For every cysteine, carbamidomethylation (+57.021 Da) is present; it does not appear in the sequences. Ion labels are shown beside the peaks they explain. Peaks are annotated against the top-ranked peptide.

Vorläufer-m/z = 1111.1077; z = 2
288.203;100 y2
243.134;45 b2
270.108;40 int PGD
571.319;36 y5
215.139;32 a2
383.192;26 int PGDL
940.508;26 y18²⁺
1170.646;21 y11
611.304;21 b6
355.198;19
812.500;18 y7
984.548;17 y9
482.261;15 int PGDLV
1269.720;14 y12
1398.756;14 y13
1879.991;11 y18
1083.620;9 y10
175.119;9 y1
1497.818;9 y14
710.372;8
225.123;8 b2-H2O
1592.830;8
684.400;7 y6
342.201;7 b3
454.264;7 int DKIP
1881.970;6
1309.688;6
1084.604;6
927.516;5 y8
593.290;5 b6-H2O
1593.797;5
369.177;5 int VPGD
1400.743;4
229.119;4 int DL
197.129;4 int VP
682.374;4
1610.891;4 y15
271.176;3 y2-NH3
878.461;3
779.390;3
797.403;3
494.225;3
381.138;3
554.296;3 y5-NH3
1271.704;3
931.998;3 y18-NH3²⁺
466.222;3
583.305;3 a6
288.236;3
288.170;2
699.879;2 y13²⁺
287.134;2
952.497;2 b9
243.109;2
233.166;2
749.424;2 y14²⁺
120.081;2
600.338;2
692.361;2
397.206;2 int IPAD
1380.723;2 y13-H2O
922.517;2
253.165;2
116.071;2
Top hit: EIVPGDLVEVSVGDKIPADIR, probability 99%
Mods: none
Formula: C98H165N25O33
Theoretical neutral mass: 2220.2002 Da
Precursor error: +0.3 ppm
Share of listed intensity explained: 83%
Bonds covered: 15 of 20
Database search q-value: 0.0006
Measured neutral mass: 2220.201 Da
Order not shown by the fragments: E1-I2, P4-D6, P17-D19

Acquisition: Proteolysis: trypsin. The fragmentation method was HCD, and the measurements were made on Q Exactive Plus.